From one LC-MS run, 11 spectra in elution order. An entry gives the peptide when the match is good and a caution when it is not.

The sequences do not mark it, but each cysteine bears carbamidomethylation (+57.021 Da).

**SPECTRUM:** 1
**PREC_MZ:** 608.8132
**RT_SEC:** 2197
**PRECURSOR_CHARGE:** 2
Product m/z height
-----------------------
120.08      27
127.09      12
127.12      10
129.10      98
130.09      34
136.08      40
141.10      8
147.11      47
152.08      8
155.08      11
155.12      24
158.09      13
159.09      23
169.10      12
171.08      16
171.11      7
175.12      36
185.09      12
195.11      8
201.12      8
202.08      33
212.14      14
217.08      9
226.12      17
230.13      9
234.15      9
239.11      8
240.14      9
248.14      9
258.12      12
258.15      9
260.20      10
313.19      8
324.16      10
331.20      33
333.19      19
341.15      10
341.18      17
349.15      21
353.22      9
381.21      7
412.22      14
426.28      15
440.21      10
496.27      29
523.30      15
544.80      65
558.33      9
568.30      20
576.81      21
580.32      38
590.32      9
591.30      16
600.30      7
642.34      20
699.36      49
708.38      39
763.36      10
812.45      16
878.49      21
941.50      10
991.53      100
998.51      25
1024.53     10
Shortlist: no confident match
Neutral mass: 1215.612 Da

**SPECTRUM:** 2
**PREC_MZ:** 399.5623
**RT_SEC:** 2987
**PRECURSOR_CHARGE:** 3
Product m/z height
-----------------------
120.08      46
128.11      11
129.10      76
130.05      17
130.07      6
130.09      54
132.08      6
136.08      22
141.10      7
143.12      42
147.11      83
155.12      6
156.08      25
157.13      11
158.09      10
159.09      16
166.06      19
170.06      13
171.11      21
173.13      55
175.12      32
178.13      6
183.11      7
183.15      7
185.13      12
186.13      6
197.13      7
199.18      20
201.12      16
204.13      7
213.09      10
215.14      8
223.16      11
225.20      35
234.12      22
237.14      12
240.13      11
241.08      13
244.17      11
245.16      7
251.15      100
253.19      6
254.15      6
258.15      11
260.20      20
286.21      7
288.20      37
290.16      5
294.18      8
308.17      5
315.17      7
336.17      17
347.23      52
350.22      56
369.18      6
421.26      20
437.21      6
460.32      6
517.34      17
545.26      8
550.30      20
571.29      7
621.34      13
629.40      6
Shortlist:
#1 LHVAEEGISLK at M+1, probability 99%
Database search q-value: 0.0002
Neutral mass: 1195.665 Da (M+1 peak)
Stretches of unproven order: L1-H2
Fragment matches: y1 (147.11), y2 (260.20), y3 (347.23), y4 (460.32), y5 (517.34), b2 (251.15), b3 (350.22), b4 (421.26), b5 (550.30), y1-H2O (129.10), y1-NH3 (130.09), a2 (223.16), int. GIS-H2O (240.13), int. GIS (258.15), int. HVA (308.17), int. HVAE (437.21)

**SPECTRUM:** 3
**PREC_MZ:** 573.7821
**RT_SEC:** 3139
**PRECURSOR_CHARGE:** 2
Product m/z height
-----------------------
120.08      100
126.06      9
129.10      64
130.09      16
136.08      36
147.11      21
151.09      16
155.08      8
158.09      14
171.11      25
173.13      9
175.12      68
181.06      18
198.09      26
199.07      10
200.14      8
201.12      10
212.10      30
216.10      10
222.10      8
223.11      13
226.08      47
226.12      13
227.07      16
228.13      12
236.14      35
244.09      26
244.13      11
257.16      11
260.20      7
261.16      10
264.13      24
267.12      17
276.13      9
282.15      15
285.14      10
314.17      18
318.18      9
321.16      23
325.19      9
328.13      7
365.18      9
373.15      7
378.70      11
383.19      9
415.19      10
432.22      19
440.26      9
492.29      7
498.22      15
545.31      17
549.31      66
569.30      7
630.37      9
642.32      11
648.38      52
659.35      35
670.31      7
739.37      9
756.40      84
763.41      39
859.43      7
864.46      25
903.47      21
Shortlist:
#1 QDFPNINE(me)R, probability 90%
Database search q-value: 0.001
Neutral mass: 1145.550 Da
Stretches of unproven order: Q1-D2
Fragment matches: y1 (175.12), y2 (318.18), y3 (432.22), y4 (545.31), y5 (659.35), y6 (756.40), y6++ (378.70), y7 (903.47), b2 (244.09), y1-NH3 (158.09), y3-NH3 (415.19), y5-NH3 (642.32), y6-NH3 (739.37), b2-H2O (226.08), b2-NH3 (227.07), b3-H2O (373.15), a2 (216.10), int. PNI (325.19), Imm-F (120.08)

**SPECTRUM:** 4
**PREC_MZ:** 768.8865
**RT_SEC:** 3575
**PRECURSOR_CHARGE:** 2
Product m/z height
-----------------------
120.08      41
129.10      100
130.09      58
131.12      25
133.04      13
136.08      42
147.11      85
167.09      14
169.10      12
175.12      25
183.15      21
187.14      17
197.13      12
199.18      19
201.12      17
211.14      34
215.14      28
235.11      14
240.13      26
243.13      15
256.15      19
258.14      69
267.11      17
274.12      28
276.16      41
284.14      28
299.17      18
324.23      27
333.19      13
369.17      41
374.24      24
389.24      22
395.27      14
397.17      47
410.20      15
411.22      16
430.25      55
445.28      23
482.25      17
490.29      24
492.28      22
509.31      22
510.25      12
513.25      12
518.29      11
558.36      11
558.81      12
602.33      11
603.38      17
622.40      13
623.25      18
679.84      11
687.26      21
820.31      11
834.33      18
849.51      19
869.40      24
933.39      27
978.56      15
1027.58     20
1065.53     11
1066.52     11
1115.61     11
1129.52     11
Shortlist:
#1 ICM(ox)HEFVLTLEK at M+1, probability 99%
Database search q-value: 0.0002
Neutral mass: 1535.758 Da (M+1 peak)
Stretches of unproven order: I1-C2
Fragment matches: y1 (147.11), y2 (276.16), y3 (389.24), y4 (490.29), y5 (603.38), y7 (849.51), y8 (978.56), y9 (1115.61), b2 (274.12), b5 (687.26), b6 (834.33), b7 (933.39), y1-H2O (129.10), y1-NH3 (130.09), y2-H2O (258.14), b7-CH4SO (869.40), b9-H2O (1129.52), int. HEFV (513.25), Imm-F (120.08), Imm-C(cam) (133.04)

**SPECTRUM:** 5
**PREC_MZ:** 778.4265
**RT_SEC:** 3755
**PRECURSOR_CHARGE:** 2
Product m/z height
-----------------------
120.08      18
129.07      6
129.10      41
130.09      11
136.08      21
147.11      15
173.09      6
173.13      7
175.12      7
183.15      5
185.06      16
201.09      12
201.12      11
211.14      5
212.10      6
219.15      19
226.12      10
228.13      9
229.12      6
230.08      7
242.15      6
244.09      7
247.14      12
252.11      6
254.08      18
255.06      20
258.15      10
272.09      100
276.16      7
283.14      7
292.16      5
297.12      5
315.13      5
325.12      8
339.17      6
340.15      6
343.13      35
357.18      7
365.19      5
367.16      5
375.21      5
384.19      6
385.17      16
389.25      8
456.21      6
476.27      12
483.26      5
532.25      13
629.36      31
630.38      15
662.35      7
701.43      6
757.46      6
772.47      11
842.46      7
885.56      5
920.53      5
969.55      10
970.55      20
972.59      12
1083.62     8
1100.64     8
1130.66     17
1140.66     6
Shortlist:
#1 (ac)-DNALQSIAALQNKK, probability 60%
#2 something unlisted, probability 40%
Neutral mass: 1554.838 Da
Fragment matches: y1 (147.11), y3 (389.25), y6 (701.43), y7 (772.47), y8 (885.56), y9 (972.59), y10 (1100.64), b2 (272.09), b3 (343.13), b4 (456.21), y1-H2O (129.10), y1-NH3 (130.09), y10-NH3 (1083.62), b2-H2O (254.08), b2-NH3 (255.06), b3-H2O (325.12), a2 (244.09), a3 (315.13)

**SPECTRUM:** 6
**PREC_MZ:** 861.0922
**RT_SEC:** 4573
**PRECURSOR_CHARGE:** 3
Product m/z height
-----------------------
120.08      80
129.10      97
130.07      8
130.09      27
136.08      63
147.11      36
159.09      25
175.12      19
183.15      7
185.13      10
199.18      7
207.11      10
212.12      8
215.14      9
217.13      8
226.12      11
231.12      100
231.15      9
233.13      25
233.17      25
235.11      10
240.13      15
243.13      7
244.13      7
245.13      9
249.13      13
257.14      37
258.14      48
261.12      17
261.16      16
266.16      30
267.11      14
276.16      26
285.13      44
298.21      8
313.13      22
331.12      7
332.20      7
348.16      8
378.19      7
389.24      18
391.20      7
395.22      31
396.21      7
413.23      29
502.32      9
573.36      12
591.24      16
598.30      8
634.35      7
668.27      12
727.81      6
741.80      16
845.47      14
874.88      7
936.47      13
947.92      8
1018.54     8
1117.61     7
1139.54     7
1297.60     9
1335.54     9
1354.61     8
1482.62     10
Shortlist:
#1 KHFPYSQDWYEHEFIALIEK at M+1, probability 90%
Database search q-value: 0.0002
Neutral mass: 2580.255 Da (M+1 peak)
Stretches of unproven order: K1-H2, P4-F14
Fragment matches: y1 (147.11), y2 (276.16), y3 (389.24), y4 (502.32), y5 (573.36), b2 (266.16), b3 (413.23), b14++ (947.92), y1-H2O (129.10), y1-NH3 (130.09), y2-H2O (258.14), b2-NH3 (249.13), b3-H2O (395.22), int. IAL (298.21), int. SQD (331.12), int. FIA (332.20), int. PYS (348.16), int. PYSQD (591.24), Imm-F (120.08), Imm-Y (136.08), Imm-W (159.09)

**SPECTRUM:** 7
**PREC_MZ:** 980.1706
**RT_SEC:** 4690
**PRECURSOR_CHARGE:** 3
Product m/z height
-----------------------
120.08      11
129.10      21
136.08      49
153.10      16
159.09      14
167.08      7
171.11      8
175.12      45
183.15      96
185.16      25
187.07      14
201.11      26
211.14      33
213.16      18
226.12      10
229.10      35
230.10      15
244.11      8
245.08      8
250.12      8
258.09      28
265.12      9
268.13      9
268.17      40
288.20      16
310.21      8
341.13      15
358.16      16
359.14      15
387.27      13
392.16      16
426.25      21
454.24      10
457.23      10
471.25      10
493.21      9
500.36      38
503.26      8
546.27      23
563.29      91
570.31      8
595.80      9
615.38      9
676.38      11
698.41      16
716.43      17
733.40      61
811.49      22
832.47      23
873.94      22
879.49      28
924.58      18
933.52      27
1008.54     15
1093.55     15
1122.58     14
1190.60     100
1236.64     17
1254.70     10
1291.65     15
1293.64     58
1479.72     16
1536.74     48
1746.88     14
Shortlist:
#1 KLVDELLLGEGSPMYTPCTVGLPGAYR at M+2, probability 99%
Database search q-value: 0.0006
Neutral mass: 2937.490 Da (M+2 peak)
Stretches of unproven order: K1-L6, G9-S12, P13-Y15, P23-Y26
Fragment matches: y1 (175.12), y5 (563.29), y6 (676.38), y7 (733.40), y8 (832.47), y9 (933.52), y10 (1093.55), y11 (1190.60), y11++ (595.80), y12 (1291.65), b6 (698.41), b7 (811.49), b8 (924.58), b12 (1254.70), y5-NH3 (546.27), int. PGA (226.12), int. GLP (268.17), int. TPC-H2O (341.13), int. DEL (358.16), int. TPC (359.14), int. PMY (392.16), int. LVDE (457.23), int. DELL (471.25), int. PMYT (493.21), Imm-Y (136.08)

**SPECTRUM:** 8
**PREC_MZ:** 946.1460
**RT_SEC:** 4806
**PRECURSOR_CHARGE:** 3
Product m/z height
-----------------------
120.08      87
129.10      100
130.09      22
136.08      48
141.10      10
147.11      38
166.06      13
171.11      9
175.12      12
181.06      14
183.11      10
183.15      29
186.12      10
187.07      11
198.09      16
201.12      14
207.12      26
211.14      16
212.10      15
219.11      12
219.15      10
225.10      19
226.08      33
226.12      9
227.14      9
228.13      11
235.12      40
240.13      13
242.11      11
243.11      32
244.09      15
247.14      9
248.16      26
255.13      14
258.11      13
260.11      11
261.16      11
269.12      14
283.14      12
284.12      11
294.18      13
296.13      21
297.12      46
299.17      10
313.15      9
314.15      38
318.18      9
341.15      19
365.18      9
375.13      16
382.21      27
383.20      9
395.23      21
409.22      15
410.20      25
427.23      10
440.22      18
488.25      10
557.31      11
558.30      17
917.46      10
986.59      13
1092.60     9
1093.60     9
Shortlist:
#1 QNALVFGLPHPNEPIGTMMLDYFTK at M+3, probability 90%
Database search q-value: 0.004
Neutral mass: 2835.416 Da (M+3 peak)
Stretches of unproven order: Q1-N2, V5-M18, M19-D21
Fragment matches: y1 (147.11), y2 (248.16), y3 (395.23), y4 (558.30), y7 (917.46), b2 (243.11), b3 (314.15), b4 (427.23), y1-H2O (129.10), y1-NH3 (130.09), b2-H2O (225.10), b2-NH3 (226.08), b3-H2O (296.13), b3-NH3 (297.12), b4-H2O (409.22), b4-NH3 (410.20), int. GL (171.11), int. LP-CO (183.15), int. PH-CO (207.12), int. LP (211.14), int. PN (212.10), int. VF-CO (219.15), int. PH (235.12), int. NE (244.09), int. VF (247.14), int. NAL (299.17), int. FGL (318.18), int. PNE (341.15), Imm-F (120.08), Imm-Y (136.08)

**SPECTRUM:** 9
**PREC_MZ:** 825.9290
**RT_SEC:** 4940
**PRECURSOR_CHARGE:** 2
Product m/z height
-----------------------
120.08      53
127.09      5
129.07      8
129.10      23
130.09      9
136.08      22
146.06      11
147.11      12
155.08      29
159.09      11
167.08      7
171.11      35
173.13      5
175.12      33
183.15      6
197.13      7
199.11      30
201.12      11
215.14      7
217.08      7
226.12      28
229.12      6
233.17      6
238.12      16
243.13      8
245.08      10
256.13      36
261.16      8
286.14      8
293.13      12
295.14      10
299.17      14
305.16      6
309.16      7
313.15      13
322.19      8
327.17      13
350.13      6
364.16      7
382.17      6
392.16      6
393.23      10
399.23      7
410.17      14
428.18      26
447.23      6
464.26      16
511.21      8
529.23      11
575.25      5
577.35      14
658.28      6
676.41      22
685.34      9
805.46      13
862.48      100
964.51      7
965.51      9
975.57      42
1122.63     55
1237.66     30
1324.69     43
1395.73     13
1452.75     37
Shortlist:
#1 TPGASDFIGEVIAAFR, probability 99%
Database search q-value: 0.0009
Neutral mass: 1649.843 Da
Stretches of unproven order: T1-P2
Fragment matches: y1 (175.12), y2 (322.19), y3 (393.23), y4 (464.26), y5 (577.35), y6 (676.41), y7 (805.46), y8 (862.48), y9 (975.57), y10 (1122.63), y11 (1237.66), y12 (1324.69), y13 (1395.73), y14 (1452.75), b2 (199.11), b3 (256.13), b4 (327.17), b6 (529.23), y2-NH3 (305.16), y4-NH3 (447.23), b3-H2O (238.12), b4-H2O (309.16), b6-H2O (511.21), b7-H2O (658.28), a2 (171.11), a4 (299.17), int. PG-CO (127.09), int. GA (129.07), int. PG (155.08), int. EV-CO (201.12), int. PGA (226.12), int. EV (229.12), int. FI-CO (233.17), int. FI (261.16), int. GEV (286.14), int. PGAS (313.15), int. SDF (350.13), int. IGEV (399.23), int. PGASD (428.18), int. PGASDF (575.25), Imm-F (120.08)

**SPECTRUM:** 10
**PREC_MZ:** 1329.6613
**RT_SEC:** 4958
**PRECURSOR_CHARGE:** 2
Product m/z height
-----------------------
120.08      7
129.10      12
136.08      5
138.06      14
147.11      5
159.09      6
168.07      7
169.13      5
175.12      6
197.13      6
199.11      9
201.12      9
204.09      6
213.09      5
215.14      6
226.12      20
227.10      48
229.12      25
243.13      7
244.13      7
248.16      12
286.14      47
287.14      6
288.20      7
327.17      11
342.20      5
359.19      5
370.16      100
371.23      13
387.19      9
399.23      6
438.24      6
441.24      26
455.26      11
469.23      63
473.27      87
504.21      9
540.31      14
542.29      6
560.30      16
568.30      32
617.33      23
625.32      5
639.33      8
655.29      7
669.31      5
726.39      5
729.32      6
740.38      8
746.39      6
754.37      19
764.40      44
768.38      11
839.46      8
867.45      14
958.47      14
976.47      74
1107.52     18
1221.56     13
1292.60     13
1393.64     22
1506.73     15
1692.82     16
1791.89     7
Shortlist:
#1 VEGLPEE(me)VVWLTANMPDFGSPQTK, probability 45%
#2 VEGLPE(me)EVVWLTANMPDFGSPQTK, probability 40%
Localization is not certain.
Neutral mass: 2657.308 Da
Fragment matches for the first candidate: y1 (147.11), y2 (248.16), y4 (473.27), y5 (560.30), y6 (617.33), y7 (764.40), y9 (976.47), y10 (1107.52), y11 (1221.56), y12 (1292.60), y13 (1393.64), y14 (1506.73), y15 (1692.82), y16 (1791.89), b2 (229.12), b3 (286.14), b4 (399.23), b6 (625.32), b7 (768.38), b8 (867.45), y1-H2O (129.10), y3-NH3 (359.19), y4-H2O (455.26), y5-H2O (542.29), y9-H2O (958.47), a2 (201.12), a4 (371.23), a7 (740.38), a8 (839.46), int. LT-H2O (197.13), int. PE-CO (199.11), int. PD (213.09), int. LT (215.14), int. PQ (226.12), int. PE (227.10), int. E(me)V (243.13), int. PQT (327.17), int. E(me)VV (342.20), int. PEE(me) (370.16), int. PEE(me)V (469.23), int. PDFGS (504.21), int. PEE(me)VV (568.30), Imm-F (120.08), Imm-W (159.09)

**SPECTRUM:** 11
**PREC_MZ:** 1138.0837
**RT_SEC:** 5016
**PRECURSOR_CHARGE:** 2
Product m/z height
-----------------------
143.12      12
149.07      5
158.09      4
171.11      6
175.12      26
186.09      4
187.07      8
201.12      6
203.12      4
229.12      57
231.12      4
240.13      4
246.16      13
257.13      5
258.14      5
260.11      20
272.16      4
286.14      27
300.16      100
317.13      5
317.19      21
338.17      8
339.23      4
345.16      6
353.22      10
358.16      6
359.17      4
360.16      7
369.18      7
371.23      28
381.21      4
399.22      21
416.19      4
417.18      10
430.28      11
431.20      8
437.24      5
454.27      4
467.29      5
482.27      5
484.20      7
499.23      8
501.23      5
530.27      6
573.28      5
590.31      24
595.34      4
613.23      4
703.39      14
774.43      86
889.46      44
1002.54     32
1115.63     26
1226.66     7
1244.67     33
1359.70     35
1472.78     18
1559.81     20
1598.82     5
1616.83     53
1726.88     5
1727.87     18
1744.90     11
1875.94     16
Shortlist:
#1 LDAVMQGSLDELIDALCIAAR at M+1, probability 99%
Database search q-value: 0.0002
Neutral mass: 2274.153 Da (M+1 peak)
Stretches of unproven order: L1-D2
Fragment matches: y1 (175.12), y2 (246.16), y3 (317.19), y4 (430.28), y5 (590.31), y6 (703.39), y7 (774.43), y8 (889.46), y9 (1002.54), y10 (1115.63), y11 (1244.67), y12 (1359.70), y13 (1472.78), y14 (1559.81), y15 (1616.83), y16 (1744.90), y17 (1875.94), b2 (229.12), b3 (300.16), b4 (399.22), b5 (530.27), y1-NH3 (158.09), y5-NH3 (573.28), y11-H2O (1226.66), y15-H2O (1598.82), y16-H2O (1726.88), y16-NH3 (1727.87), b4-H2O (381.21), a2 (201.12), a3 (272.16), a4 (371.23), int. AV-CO (143.12), int. AV (171.11), int. QG (186.09), int. DA (187.07), int. VM-CO (203.12), int. VM (231.12), int. GSL-H2O (240.13), int. GSL (258.14), int. MQ (260.11), int. DAV (286.14), int. ALC (345.16), int. LDE (358.16), int. VMQ (359.17), int. DAVM (417.18)

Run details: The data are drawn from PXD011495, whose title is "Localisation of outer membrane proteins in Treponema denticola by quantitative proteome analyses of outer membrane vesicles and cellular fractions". The sample under study is from Treponema denticola ATCC 35405. Recorded for this sample: strain: ATCC 35405. Proteins were cut into peptides with trypsin. For these measurements the instrument was Q Exactive and fragmentation was done by HCD.